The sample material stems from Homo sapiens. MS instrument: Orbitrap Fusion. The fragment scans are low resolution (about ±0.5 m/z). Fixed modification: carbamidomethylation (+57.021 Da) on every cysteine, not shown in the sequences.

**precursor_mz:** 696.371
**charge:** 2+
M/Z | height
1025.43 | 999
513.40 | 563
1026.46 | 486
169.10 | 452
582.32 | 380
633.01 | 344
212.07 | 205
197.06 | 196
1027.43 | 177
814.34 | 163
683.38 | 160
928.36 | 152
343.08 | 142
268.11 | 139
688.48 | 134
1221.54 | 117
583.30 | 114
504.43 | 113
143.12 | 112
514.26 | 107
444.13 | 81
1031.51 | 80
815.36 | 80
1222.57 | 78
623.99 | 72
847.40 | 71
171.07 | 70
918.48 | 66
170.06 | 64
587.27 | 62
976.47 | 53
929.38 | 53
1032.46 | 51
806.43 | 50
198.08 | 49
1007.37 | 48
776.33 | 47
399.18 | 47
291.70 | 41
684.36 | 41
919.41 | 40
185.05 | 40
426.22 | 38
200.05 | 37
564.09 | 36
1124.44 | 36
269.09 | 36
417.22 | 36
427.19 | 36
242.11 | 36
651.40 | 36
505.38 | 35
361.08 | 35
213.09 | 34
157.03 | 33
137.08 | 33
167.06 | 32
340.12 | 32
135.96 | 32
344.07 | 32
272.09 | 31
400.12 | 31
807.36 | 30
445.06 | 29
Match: AVPVPNMTPSGVGR[Label:13C(6)15N(4)]
ID confidence: 0.99
Formula: C53[13C]6H100N14[15N]4O18S
Matched intensity: 56%
Source protein: Pyridoxal-dependent decarboxylase domain-containing protein 1 (PDXDC1, Q6P996)
Position in protein: 407-420
Species: Homo sapiens
Precursor neutral mass: 1390.727 Da
Order taken from the database: A1-V2, P9-V12
Assignments:
a2	143.12
y1-H2O	167.06
b2	171.07
y1	185.05
y2	242.11
b3	268.11
y10-H2O++	504.43
y10++	513.40
y6	582.32
y6 13C	583.30
y7	683.38
y7 13C	684.36
y8	814.34
y8 13C	815.36
y9	928.36
y9 13C	929.38
b10-H2O	976.47
y10-H2O	1007.37
y10	1025.43
y10 13C	1026.46
y11	1124.44
y12	1221.54
y12 13C	1222.57